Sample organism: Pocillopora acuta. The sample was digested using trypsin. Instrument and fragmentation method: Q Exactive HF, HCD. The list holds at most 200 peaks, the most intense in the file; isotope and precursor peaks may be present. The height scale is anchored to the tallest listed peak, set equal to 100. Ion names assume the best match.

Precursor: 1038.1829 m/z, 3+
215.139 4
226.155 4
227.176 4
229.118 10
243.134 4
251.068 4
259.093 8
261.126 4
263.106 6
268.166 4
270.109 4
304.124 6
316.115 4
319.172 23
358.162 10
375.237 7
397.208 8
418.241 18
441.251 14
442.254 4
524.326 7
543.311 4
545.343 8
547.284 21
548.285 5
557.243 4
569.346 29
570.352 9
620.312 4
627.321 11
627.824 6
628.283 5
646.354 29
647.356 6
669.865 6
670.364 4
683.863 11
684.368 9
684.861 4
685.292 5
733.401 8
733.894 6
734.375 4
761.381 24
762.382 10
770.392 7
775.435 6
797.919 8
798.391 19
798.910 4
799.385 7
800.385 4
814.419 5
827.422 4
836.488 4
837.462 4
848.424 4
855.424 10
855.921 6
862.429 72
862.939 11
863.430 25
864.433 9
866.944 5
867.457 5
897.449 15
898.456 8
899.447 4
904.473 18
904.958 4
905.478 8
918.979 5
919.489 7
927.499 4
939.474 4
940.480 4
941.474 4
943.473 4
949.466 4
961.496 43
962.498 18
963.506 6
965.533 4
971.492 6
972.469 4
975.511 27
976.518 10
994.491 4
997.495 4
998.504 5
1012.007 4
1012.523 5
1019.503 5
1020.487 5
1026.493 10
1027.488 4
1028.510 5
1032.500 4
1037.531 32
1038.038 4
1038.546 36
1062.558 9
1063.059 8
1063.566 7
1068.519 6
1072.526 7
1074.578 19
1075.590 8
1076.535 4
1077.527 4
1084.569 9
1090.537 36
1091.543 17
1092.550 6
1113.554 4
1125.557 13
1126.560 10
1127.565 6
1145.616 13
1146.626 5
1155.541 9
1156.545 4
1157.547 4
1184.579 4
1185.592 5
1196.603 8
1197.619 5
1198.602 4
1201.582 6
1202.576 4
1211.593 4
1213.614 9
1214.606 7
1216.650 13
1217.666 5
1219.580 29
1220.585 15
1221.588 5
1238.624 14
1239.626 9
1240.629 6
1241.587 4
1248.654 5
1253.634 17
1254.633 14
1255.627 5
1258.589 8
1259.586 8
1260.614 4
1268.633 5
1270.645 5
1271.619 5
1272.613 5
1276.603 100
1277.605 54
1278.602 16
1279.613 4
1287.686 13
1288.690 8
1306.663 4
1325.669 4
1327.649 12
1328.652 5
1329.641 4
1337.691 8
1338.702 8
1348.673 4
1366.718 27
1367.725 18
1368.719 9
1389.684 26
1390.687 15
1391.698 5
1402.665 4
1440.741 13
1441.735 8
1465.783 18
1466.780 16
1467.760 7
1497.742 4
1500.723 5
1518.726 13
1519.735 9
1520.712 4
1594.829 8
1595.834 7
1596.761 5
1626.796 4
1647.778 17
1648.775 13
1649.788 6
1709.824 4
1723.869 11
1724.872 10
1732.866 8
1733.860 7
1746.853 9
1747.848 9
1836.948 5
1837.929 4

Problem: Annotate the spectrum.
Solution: y3 at 319.172, y4 at 418.241, y5 at 547.284, y6 at 646.354, y7 at 761.381, y8 at 862.429, y9 at 961.496, y10 at 1090.537, y11 at 1219.580, y12 at 1276.603, y13 at 1389.684, y14 at 1518.726, y15 at 1647.778, y16 at 1746.853, y19^2 at 994.491, b2 at 226.155, b5 at 569.346, b11 at 1196.603, b12 at 1253.634, b12^2 at 627.321, b13 at 1366.718, b13^2 at 683.863, b14 at 1465.783, b14^2 at 733.401, b15 at 1594.829, b15^2 at 797.919, b16 at 1723.869, b17 at 1836.948, b17^2 at 918.979, b19^2 at 1012.007, b20^2 at 1076.535, y10-18 at 1072.526, y12-18 at 1258.589, y14-18 at 1500.723, int LE-28 at 215.139, int VE at 229.118, int LE at 243.134, int EE at 259.093, int PGL at 268.166, int GEE at 316.115, int VEE at 358.162, int PGLE at 397.208, int PPFV at 441.251, int PPFV 13C at 442.254, y5 13C at 548.285, b5 13C at 570.352, b12^2 13C at 627.824, y6 13C at 647.356, b13^2 13C at 684.368, y7 13C at 762.382, y8 13C at 863.430, y8 13C2 at 864.433, y9 13C at 962.498, y9 13C2 at 963.506, y10 13C at 1091.543, y10 13C2 at 1092.550, y11 13C at 1220.585, y11 13C2 at 1221.588, b12 13C at 1254.633, b12 13C2 at 1255.627, y12-18 13C at 1259.586, y12 13C at 1277.605, y12 13C2 at 1278.602, y12 13C3 at 1279.613, b13 13C at 1367.725, b13 13C2 at 1368.719, y13 13C at 1390.687, y13 13C2 at 1391.698, b14 13C at 1466.780, y14 13C at 1519.735, b15 13C at 1595.834, y15 13C at 1648.775, y15 13C2 at 1649.788, b16 13C at 1724.872, y16 13C at 1747.848

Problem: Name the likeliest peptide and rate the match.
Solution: KPPFVPGLEC[+57.0215]AGIVEELGEEVTDVEVGSR (prob. 0.99)

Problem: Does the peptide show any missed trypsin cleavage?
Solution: No missed sites.

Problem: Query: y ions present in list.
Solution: y3, y4, y5, y6, y7, y8, y9, y10, y11, y12, y13, y14, y15, y16 and y19.

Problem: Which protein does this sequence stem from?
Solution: Enoyl reductase (ER) domain-containing protein (pdam_00004642, A0A3M6UCJ0, Pocillopora damicornis), residues 95 to 123; number of other genes with the same peptide: 1.

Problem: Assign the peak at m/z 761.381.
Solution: m/z 761.381 is due to y7, that is, the last 7 residues (DVEVGSR), charge 1+.